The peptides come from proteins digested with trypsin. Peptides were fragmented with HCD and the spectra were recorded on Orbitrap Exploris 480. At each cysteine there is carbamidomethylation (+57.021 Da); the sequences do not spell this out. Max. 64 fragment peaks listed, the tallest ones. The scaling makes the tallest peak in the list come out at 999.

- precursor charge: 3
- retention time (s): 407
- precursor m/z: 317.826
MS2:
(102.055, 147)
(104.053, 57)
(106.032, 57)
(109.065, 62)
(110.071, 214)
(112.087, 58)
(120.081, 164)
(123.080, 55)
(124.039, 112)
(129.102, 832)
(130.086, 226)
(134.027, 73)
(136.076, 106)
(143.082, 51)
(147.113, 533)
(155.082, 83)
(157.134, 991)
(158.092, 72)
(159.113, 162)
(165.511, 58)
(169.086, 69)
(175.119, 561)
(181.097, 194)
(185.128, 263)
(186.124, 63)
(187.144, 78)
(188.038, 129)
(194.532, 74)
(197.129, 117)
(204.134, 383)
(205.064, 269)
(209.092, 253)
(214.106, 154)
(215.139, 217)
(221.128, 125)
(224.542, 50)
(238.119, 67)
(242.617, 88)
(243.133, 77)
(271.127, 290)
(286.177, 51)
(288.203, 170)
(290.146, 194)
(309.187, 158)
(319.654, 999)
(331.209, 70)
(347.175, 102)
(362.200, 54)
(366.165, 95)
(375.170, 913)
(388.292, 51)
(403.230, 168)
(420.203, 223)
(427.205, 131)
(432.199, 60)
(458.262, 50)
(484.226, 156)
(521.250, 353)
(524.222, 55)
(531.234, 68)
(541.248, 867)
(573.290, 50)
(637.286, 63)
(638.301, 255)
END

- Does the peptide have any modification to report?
  No, nothing to report.

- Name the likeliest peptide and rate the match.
  ALEPGGHDR
Chance of being right: 0.99

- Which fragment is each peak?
  175.12: y1, 290.15: y2, 427.21: y3, 214.11: y3++, 484.23: y4, 242.62: y4++, 541.25: y5, 271.13: y5++, 638.30: y6, 319.65: y6++, 185.13: b2, 158.09: y1-NH3, 524.22: y5-NH3, 375.17: y7-H2O++, 432.20: y8-NH3++, 157.13: a2, 286.18: a3, 155.08: PG internal, 215.14: LE-CO internal, 243.13: LE internal, 102.06: imm(E), 110.07: imm(H), 112.09: imm(R-NH3)